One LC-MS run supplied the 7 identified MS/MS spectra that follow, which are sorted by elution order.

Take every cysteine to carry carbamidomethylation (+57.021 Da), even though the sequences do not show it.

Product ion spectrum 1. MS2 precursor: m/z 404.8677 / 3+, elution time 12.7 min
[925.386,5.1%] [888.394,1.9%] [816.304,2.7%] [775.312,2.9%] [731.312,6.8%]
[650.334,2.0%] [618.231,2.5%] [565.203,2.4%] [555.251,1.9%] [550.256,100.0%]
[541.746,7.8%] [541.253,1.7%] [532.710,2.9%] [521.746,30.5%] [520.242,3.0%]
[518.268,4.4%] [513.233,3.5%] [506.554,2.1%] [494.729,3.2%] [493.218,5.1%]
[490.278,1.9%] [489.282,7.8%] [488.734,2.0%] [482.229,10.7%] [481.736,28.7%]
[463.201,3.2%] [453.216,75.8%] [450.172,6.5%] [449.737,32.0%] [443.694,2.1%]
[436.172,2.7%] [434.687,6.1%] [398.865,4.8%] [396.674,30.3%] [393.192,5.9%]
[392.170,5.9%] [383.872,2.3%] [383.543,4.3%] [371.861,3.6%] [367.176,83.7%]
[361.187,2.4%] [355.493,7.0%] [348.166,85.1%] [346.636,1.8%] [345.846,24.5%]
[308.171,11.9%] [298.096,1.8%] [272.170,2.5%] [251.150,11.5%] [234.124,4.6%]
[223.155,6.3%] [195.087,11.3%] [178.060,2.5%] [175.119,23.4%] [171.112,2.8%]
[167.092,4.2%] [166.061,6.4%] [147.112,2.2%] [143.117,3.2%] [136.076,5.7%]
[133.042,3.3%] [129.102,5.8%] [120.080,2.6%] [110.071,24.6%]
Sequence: LGHLARDCDR
Certainty: firm
Other possibilities: n/a
Chemical formula: C48H81N19O16S; Bonds covered: 7 of 9; Neutral mass: 1211.581 Da
Peak identities: 550.256 (y9++); 348.166 (y8+++); 367.176 (y9+++); 453.216 (y7++); 521.746 (y8++); 396.674 (y6++); 110.071 (imm. H); 175.119 (y1); 308.171 (b3); 251.150 (HL internal); 195.087 (GH internal); 541.746 (y9-NH3++); 450.172 (y3); 223.155 (HL-CO internal); 398.865 (p-H2O+++); 167.092 (GH-CO internal); 513.233 (y8-NH3++); 133.042 (imm. C(cam)); 143.117 (a2); 775.312 (y6-NH3); 171.112 (b2); 565.203 (y4); 888.394 (y7-NH3); 541.253 (y9-H2O++)

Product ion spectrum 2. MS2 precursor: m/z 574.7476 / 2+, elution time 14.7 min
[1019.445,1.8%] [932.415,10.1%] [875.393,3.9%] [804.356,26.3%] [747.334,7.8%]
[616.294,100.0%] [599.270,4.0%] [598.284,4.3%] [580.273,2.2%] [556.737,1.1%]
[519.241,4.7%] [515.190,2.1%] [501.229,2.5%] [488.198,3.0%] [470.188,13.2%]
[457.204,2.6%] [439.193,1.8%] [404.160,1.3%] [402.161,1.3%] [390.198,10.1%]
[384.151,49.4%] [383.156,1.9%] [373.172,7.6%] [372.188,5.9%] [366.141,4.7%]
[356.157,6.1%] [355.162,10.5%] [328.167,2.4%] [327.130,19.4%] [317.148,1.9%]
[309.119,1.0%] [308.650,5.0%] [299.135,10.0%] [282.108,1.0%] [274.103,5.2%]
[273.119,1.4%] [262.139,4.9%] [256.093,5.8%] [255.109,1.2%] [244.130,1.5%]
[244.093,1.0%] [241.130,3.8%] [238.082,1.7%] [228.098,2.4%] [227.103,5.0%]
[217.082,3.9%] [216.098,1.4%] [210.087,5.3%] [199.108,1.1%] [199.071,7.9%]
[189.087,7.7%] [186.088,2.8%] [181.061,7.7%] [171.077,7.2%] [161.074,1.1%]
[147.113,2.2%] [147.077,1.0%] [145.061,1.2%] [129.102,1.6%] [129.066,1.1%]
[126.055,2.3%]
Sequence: ESGAGMPEQDK
Certainty: firm
Other possibilities: n/a
Chemical formula: C45H73N13O20S; Bonds covered: 10 of 10; Neutral mass: 1147.481 Da
Peak identities: 616.294 (y5); 384.151 (b5-H2O); 804.356 (y7); 327.130 (b4-H2O); 470.188 (PEQD internal); 355.162 (PEQ internal); 932.415 (y9); 390.198 (y3); 199.071 (b2-H2O); 747.334 (y6); 189.087 (a2); 373.172 (y3-NH3); 372.188 (y3-H2O); 256.093 (b3-H2O); 274.103 (b3); 227.103 (PE internal); 308.650 (y5++); 262.139 (y2); 519.241 (y4); 598.284 (y5-H2O); 599.270 (y5-NH3); 875.393 (y8); 217.082 (b2); 186.088 (GAG internal); 501.229 (y4-H2O); 147.113 (y1); 515.190 (b6-H2O); 1019.445 (y10); 129.102 (y1-H2O); 244.130 (y2-H2O); 273.119 (SGAG internal); 216.098 (SGA internal); 402.161 (b5); 145.061 (SG internal); 129.066 (GA internal); 199.108 (PE-CO internal); 244.093 (QD internal)

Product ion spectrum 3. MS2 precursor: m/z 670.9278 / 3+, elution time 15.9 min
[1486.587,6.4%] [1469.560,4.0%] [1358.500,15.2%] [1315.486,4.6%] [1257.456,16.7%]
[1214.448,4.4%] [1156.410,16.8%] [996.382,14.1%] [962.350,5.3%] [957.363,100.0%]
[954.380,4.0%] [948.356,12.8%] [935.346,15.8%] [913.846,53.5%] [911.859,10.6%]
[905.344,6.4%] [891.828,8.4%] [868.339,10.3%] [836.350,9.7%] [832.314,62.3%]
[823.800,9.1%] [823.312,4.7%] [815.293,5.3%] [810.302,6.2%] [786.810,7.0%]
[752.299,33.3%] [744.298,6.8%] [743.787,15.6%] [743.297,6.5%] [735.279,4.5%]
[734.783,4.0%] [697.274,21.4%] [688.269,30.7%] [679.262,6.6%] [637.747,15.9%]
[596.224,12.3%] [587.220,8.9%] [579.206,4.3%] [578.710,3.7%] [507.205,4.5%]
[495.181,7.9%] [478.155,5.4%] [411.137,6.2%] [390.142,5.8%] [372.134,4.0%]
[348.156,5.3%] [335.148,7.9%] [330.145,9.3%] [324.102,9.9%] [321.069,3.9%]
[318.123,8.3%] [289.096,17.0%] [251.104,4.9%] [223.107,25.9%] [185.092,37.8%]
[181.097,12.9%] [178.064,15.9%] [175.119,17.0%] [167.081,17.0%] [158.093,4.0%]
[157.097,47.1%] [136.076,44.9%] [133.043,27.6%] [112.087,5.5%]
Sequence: PSYCQTTCCRTTCCR
Certainty: firm
Other possibilities: n/a
Chemical formula: C75H123N27O28S5; Bonds covered: 13 of 14; Neutral mass: 2009.762 Da
Peak identities: 957.363 (y14++); 832.314 (y12++); 913.846 (y13++); 157.097 (a2); 136.076 (imm. Y); 185.092 (b2); 752.299 (y11++); 688.269 (y10++); 133.043 (imm. C(cam)); 223.107 (SY-CO internal); 697.274 (y5); 175.119 (y1); 289.096 (CQ internal); 167.081 (b2-H2O); 1156.410 (y8-NH3); 1257.456 (y9-NH3); 637.747 (y9++); 743.787 (y11-NH3++); 1358.500 (y10-NH3); 996.382 (y7-NH3); 948.356 (y14-H2O++); 596.224 (y4); 324.102 (YC internal); 836.350 (y6-NH3); 330.145 (b3-H2O); 823.800 (y12-NH3++); 587.220 (y8++); 318.123 (y2-NH3); 335.148 (y2); 495.181 (y3); 679.262 (y5-H2O); 743.297 (y11-H2O++); 905.344 (y13-NH3++); 390.142 (CQT internal); 112.087 (imm. R-NH3); 478.155 (y3-NH3); 348.156 (b3); 251.104 (SY internal); 823.312 (y12-H2O++); 507.205 (y7++); 579.206 (y4-NH3); 372.134 (CQT-H2O internal); 158.093 (y1-NH3); 321.069 (CC internal); 578.710 (y8-NH3++)

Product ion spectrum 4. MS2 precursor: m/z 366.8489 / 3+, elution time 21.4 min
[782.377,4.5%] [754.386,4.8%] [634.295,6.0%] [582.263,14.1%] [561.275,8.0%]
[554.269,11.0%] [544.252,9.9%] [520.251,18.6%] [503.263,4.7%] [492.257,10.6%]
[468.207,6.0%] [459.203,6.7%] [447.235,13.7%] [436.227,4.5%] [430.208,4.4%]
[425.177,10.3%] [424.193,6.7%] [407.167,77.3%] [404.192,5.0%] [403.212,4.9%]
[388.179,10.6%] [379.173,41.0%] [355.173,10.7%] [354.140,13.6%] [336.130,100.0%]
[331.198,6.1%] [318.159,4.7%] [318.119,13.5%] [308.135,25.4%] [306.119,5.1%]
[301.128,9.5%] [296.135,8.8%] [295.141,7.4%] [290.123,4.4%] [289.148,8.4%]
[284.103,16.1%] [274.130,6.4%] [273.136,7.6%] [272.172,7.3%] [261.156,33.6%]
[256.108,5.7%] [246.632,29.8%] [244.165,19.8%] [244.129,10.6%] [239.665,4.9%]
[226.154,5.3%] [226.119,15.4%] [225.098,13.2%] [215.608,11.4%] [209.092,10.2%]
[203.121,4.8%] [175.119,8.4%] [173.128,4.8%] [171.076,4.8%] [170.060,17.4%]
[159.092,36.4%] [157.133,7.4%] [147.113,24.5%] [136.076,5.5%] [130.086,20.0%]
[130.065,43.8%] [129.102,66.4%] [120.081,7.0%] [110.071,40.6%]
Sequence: ESHALNWNK
Certainty: firm
Other possibilities: n/a
Chemical formula: C48H71N15O15; Bonds covered: 6 of 8; Neutral mass: 1097.525 Da
Peak identities: 336.130 (b3-H2O); 407.167 (b4-H2O); 129.102 (y1-H2O); 110.071 (imm. H); 159.092 (imm. W); 261.156 (y2); 147.113 (y1); 130.086 (y1-NH3); 520.251 (b5-H2O); 447.235 (y3); 354.140 (b3); 225.098 (SH internal); 215.608 (y3-NH3++); 244.129 (y2-NH3); 425.177 (b4); 544.252 (y4-NH3); 301.128 (NW internal); 296.135 (SHA internal); 561.275 (y4); 273.136 (NW-CO internal); 468.207 (b8-NH3++); 634.295 (b6-H2O); 436.227 (HALN internal); 430.208 (y3-NH3)

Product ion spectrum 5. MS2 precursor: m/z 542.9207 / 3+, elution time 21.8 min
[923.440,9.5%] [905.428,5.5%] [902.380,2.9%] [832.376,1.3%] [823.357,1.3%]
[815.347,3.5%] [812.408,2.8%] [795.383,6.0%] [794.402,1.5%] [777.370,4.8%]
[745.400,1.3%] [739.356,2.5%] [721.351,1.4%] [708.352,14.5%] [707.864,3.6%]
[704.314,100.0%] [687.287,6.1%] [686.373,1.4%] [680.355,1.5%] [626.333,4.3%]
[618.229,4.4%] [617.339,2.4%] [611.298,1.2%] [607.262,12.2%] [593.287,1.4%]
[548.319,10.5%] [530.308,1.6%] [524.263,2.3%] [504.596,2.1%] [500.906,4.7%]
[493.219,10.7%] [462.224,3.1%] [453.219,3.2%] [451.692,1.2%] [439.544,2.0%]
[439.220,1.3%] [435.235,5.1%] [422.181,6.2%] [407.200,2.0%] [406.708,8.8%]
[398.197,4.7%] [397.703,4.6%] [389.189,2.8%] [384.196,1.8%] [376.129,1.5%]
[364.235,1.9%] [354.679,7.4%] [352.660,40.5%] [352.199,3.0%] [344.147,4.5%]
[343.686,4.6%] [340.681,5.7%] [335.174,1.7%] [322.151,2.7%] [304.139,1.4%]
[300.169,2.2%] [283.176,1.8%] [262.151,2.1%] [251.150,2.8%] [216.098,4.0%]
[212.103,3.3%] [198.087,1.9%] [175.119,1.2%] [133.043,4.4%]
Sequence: SPHILCSQPNACSR
Certainty: firm
Other possibilities: n/a
Chemical formula: C65H107N23O22S2; Bonds covered: 11 of 13; Neutral mass: 1625.740 Da
Peak identities: 704.314 (y6); 352.660 (y6++); 708.352 (b6); 607.262 (y5); 493.219 (y4); 548.319 (b5); 923.440 (b8); 354.679 (b6++); 422.181 (y3); 687.287 (y6-NH3); 795.383 (b7); 905.428 (b8-H2O); 435.235 (b4); 777.370 (b7-H2O); 398.197 (b7++); 344.147 (y6-NH3++); 133.043 (imm. C(cam)); 216.098 (SQ internal); 815.347 (y7-NH3); 212.103 (PN internal); 453.219 (b8-H2O++); 462.224 (b8++); 902.380 (y8-NH3); 251.150 (HI internal); 389.189 (b7-H2O++); 322.151 (b3); 524.263 (HILC internal); 262.151 (y2); 364.235 (HIL internal); 198.087 (SQ-H2O internal); 530.308 (b5-H2O); 680.355 (a6); 376.129 (CSQ internal); 832.376 (y7); 451.692 (y8-NH3++); 175.119 (y1)

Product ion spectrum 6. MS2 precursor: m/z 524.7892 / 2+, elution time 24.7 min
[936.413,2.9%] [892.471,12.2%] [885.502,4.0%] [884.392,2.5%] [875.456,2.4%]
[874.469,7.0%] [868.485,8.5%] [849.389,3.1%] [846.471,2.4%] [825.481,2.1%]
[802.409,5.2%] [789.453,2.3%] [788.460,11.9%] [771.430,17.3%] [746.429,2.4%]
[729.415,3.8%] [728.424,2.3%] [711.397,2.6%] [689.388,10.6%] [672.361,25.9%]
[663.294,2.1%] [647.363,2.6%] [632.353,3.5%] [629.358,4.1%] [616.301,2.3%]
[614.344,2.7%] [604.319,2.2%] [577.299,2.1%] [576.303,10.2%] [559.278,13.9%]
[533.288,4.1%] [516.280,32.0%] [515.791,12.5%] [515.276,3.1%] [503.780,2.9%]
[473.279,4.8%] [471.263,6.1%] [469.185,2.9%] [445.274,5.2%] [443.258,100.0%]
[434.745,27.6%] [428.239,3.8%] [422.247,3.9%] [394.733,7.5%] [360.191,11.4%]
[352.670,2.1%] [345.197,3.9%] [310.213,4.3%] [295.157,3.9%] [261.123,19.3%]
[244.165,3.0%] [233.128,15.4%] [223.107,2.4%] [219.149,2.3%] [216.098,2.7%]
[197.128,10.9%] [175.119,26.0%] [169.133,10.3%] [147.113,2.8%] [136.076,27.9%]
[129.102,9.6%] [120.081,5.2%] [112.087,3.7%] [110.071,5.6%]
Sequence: YPVIMNRR
Certainty: firm
Other possibilities: n/a
Chemical formula: C46H77N15O11S; Bonds covered: 6 of 7; Neutral mass: 1047.564 Da
Peak identities: 443.258 (y7++); 516.280 (p-NH3++); 136.076 (imm. Y); 434.745 (y7-NH3++); 175.119 (y1); 672.361 (y5-NH3); 261.123 (b2); 771.430 (y6-NH3); 233.128 (a2); 559.278 (y4-NH3); 515.791 (p-H2O++); 788.460 (y6); 360.191 (b3); 197.128 (PV internal); 689.388 (y5); 169.133 (PV-CO internal); 576.303 (y4); 868.485 (y7-NH3); 394.733 (y6++); 874.469 (b7); 473.279 (b4); 310.213 (PVI internal); 885.502 (y7); 345.197 (y5++); 428.239 (y3-NH3); 112.087 (imm. R-NH3); 515.276 (IMNR internal); 711.397 (PVIMNR internal); 846.471 (a7); 604.319 (b5)

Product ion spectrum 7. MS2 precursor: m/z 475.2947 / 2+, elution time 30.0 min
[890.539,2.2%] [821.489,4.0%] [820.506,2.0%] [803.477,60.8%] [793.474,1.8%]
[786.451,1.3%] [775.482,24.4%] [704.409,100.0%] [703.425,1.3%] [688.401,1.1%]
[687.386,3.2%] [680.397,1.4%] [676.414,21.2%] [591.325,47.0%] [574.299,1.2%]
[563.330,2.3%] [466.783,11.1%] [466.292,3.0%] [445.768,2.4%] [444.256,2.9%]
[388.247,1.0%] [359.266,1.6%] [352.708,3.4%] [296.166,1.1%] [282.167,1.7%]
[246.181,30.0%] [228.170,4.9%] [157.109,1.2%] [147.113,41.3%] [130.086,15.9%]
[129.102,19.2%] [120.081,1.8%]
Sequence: RLSSFIVK
Certainty: firm
Other possibilities: n/a
Chemical formula: C44H76N12O11; Bonds covered: 6 of 7; Neutral mass: 948.575 Da
Peak identities: 704.409 (b6); 803.477 (b7); 591.325 (b5); 147.113 (y1); 246.181 (y2); 775.482 (a7); 676.414 (a6); 129.102 (y1-H2O); 130.086 (y1-NH3); 466.783 (p-NH3++); 228.170 (y2-H2O); 352.708 (b6++); 687.386 (b6-NH3); 466.292 (p-H2O++); 444.256 (b4); 563.330 (a5); 120.081 (imm. F); 793.474 (y7); 359.266 (y3); 680.397 (y6); 786.451 (b7-NH3); 574.299 (b5-NH3); 296.166 (b5++)

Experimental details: Sample details: run type: standard. How were the ions fragmented? By HCD. Source: synthetic peptides.